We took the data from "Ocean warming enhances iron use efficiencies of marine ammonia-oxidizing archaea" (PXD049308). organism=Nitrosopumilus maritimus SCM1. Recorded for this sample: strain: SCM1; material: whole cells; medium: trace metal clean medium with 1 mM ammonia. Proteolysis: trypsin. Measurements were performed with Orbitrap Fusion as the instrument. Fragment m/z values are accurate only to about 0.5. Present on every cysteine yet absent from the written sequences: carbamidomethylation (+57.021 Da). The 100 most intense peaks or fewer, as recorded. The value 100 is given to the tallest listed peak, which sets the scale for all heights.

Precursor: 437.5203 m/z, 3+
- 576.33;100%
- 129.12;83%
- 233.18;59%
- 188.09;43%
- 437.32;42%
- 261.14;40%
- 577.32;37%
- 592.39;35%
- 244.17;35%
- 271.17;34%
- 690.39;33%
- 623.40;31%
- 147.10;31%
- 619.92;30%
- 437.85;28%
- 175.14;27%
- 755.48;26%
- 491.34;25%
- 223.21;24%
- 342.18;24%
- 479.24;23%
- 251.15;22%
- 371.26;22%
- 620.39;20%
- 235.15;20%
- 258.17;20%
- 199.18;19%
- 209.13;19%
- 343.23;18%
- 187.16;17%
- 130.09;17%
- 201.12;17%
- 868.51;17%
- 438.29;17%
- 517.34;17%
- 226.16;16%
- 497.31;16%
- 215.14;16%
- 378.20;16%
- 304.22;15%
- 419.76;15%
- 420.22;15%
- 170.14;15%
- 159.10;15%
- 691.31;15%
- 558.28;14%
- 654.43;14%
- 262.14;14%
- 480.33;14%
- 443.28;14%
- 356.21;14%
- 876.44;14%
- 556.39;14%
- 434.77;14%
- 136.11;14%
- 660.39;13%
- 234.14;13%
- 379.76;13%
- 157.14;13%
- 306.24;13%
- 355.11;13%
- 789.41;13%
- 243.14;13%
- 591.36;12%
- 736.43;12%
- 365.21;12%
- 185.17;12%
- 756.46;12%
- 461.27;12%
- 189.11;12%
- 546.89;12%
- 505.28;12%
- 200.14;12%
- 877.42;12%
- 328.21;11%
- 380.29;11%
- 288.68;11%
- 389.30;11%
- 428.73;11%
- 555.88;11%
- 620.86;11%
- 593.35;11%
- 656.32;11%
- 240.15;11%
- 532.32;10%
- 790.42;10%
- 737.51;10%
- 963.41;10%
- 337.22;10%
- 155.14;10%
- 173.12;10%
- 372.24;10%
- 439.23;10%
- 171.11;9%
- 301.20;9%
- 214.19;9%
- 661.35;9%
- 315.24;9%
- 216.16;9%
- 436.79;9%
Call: MESSSVNPHAHD [0.99]
Calculated monoisotopic mass: 1309.5357 Da
Precursor error: +2.6 ppm
Protein: 4Fe-4S ferredoxin iron-sulfur binding domain protein (Nmar_0239, A9A307)
Location: 167-178
Species: Nitrosopumilus maritimus
Assignments: 271.17 is y2 | 342.18 is y3 | 479.24 is y4 | 576.33 is y5 | 690.39 is y6 | 789.41 is y7 | 876.44 is y8 | 963.41 is y9 | 261.14 is b2 | 461.27 is y4-H2O | 558.28 is y5-H2O | 243.14 is b2-H2O | 233.18 is a2 | 577.32 is y5 13C | 691.31 is y6 13C